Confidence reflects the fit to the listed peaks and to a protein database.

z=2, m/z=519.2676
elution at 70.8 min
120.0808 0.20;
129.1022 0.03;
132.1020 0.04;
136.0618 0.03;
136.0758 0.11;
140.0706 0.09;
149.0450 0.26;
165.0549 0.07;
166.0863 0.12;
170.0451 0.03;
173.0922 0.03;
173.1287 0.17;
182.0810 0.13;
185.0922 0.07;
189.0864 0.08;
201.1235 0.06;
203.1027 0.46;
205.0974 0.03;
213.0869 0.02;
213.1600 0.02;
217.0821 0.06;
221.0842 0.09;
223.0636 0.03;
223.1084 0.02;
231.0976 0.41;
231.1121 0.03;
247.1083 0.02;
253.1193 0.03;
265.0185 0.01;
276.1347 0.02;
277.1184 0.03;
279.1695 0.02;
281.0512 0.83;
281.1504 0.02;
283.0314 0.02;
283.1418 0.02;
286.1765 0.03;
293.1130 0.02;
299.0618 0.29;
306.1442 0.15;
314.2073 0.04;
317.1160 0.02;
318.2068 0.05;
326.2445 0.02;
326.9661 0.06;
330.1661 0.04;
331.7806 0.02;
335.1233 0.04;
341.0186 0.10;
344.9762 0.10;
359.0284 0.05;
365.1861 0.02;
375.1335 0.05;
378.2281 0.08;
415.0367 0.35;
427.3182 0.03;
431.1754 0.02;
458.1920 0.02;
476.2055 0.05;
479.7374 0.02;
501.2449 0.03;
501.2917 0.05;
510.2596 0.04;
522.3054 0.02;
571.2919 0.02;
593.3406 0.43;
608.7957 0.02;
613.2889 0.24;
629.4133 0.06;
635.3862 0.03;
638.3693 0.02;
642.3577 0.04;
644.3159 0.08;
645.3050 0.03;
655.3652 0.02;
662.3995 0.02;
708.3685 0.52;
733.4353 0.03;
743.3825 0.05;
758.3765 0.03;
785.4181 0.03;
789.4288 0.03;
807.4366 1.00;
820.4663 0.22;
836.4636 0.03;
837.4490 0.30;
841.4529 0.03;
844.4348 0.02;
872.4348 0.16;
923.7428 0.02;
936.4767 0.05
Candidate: TEVDARLSF
Confidence in the match: secure
Other possibilities: nothing close
Mass error: +1.7 ppm
Share of listed intensity explained: 37%
Bond coverage: 7 of 8
Protein match: Transaldolase (TALDO1, P37837)
Residues: 105-113
Residues the ladder does not order: R6-L7
Identified fragments: 166.0863 y1, 253.1193 y2, 522.3054 y4, 593.3406 y5, 708.3685 y6, 807.4366 y7, 936.4767 y8, 231.0976 b2, 330.1661 b3, 785.4181 b7, 789.4288 y7-H2O, 213.0869 b2-H2O, 203.1027 a2, 510.2596 parent-H2O++, 120.0808 imm. F

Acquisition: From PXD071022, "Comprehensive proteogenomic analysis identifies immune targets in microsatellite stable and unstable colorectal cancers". This one is from Homo sapiens. Sample conditions: material: primary tumor tissue (sigmoid colon); clinical group: colon adenocarcinoma; extract: HLA class I peptides (W6/32 immunoprecipitation). These peptides were analyzed without prior protease digestion. MS used: Orbitrap Ascend.